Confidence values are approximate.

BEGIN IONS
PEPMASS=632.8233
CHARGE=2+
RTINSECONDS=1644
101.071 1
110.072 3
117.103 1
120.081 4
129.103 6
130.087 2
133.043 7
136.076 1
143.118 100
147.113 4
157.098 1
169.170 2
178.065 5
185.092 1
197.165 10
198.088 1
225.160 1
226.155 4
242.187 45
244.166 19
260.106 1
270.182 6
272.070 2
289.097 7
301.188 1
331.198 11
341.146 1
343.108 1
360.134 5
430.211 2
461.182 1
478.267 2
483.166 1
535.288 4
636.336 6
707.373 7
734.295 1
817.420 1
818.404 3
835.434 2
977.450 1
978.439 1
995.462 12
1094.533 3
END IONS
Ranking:
1. (cam)-LVC(cam)QATGFSPK, 0.85
Modifications: carbamidomethylation on the N-terminus and carbamidomethylation on C3
Calculated mass: 1263.6282 Da
Error: +3.1 ppm
Matched intensity: 89%
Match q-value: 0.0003
Protein match: Ig mu chain C region (IGHM, A0A3Q2H908)
Location: 259-269
Organism: Equus caballus
Measured neutral mass: 1263.632 Da
Order taken from the database: none
What each peak is: 101.071 = immonium Q, 120.081 = immonium F, 129.103 = y1-H2O, 130.087 = y1-NH3, 133.043 = immonium C(cam), 143.118 = a1, 147.113 = y1, 157.098 = internal-SP-CO, 185.092 = internal-SP, 226.155 = y2-H2O, 242.187 = a2, 244.166 = y2, 260.106 = internal-VC(cam), 270.182 = b2, 289.097 = internal-C(cam)Q, 331.198 = y3, 360.134 = internal-C(cam)QA, 430.211 = b3, 461.182 = internal-C(cam)QAT, 478.267 = y4, 535.288 = y5, 636.336 = y6, 707.373 = y7, 817.420 = y8-H2O, 818.404 = y8-NH3, 835.434 = y8, 977.450 = y9-H2O, 978.439 = y9-NH3, 995.462 = y9, 1094.533 = y10

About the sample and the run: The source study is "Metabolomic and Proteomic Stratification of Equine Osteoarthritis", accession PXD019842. Taxon: Equus caballus. Conditions of this sample: material: synovial fluid; extract: native (no depletion). Enzyme: trypsin. Measurements were performed with Q Exactive as the instrument.